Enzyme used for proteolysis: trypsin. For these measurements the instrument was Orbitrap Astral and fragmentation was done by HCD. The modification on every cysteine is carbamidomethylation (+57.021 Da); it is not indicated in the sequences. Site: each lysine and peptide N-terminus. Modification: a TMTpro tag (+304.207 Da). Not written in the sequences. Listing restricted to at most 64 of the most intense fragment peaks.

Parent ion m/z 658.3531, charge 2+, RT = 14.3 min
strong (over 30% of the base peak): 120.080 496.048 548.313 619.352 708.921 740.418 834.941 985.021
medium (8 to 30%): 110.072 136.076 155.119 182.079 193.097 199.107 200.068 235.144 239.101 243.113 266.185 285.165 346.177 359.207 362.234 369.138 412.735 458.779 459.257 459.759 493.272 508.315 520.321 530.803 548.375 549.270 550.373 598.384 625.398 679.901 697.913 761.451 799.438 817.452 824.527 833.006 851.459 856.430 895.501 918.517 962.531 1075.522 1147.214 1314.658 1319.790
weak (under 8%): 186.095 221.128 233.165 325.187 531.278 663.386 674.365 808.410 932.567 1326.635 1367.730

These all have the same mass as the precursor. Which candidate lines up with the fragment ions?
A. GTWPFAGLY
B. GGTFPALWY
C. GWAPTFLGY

C, peptide GWAPTFLGY.

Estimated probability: 99%
Annotation:
| m/z | ion |
|---|---|
| 120.080 | immonium F |
| 548.313 | b2 |
| 619.352 | b3 |
| 799.438 | b5-H2O |
| 362.234 | b1 |
| 182.079 | y1 |
| 520.321 | a2 |
| 817.452 | b5 |
| 136.076 | immonium Y |
| 239.101 | y2 |
| 346.177 | internal PTF |
| 459.257 | internal PTFL |